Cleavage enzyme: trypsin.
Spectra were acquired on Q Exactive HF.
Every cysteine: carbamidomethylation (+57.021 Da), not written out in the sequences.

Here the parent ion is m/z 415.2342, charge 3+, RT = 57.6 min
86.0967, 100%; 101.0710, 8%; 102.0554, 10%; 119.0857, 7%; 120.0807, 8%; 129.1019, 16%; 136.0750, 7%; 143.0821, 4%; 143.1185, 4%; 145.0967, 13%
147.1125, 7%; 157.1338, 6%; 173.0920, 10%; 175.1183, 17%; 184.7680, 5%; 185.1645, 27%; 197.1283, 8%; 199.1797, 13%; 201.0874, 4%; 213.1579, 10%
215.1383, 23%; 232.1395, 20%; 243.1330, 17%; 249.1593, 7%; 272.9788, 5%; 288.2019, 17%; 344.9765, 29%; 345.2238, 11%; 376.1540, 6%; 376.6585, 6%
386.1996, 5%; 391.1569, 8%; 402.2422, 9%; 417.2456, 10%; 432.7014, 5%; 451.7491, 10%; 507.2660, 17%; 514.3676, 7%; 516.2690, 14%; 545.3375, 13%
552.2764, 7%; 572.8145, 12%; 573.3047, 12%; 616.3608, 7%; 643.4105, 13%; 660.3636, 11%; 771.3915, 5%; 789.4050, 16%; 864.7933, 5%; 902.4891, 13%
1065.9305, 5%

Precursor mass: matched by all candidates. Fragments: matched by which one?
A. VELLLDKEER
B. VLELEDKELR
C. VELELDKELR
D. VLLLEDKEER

Result: B, VLELEDKELR.

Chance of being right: 99%
Annotated peaks: y1 at 175.1183, y2 at 288.2019, y3 at 417.2456, y4 at 545.3375, y5 at 660.3636, y6 at 789.4050, y7 at 902.4891, y7^2+ at 451.7491, y8^2+ at 516.2690, y9^2+ at 572.8145, b2 at 213.1579, y6-H2O at 771.3915, y6-H2O^2+ at 386.1996, y8-H2O^2+ at 507.2660, a2 at 185.1645, int LE-CO at 215.1383, int LE at 243.1330, imm(L/I) at 86.0967, imm(E) at 102.0554